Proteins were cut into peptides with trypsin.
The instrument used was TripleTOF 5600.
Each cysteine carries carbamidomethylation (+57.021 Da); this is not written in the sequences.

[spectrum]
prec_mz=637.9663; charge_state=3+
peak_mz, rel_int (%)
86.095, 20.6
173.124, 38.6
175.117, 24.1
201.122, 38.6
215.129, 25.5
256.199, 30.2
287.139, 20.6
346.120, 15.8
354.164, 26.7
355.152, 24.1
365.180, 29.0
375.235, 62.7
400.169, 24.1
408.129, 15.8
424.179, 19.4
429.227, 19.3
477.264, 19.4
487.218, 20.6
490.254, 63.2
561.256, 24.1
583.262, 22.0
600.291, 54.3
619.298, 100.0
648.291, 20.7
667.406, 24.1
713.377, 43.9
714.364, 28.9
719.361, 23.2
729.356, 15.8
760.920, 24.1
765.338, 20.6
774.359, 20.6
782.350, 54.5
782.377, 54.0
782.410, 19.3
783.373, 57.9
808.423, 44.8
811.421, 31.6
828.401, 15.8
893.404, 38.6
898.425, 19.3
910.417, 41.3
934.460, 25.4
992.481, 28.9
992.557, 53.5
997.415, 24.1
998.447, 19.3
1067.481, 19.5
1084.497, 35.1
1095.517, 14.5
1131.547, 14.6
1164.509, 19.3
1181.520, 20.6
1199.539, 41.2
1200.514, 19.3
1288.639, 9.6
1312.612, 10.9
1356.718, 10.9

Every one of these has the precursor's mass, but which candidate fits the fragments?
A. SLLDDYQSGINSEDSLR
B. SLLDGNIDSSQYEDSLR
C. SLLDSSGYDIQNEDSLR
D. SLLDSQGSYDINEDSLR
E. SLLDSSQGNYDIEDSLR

Option B: SLLDGNIDSSQYEDSLR. Count of matched b and y ions: 6 for A, 14 for B, 6 for C, 6 for D and 7 for E.

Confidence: 99%
Identified fragments: 619.30: y5 | 490.25: y4 | 375.24: y3 | 600.29: b6 | 782.38: y6 | 713.38: b7 | 910.42: y7 | 1199.54: y10 | 173.12: a2 | 201.12: b2 | 893.40: y7-17 | 1084.50: y9 | 175.12: y1 | 583.26: b6-17 | 648.29: y11-17^2+ | 86.10: imm(L/I) | 765.34: y6-17 | 1181.52: y10-18 | 1067.48: y9-17 | 429.23: b4 | 898.43: b9-17 | 828.40: b8 | 1312.61: y11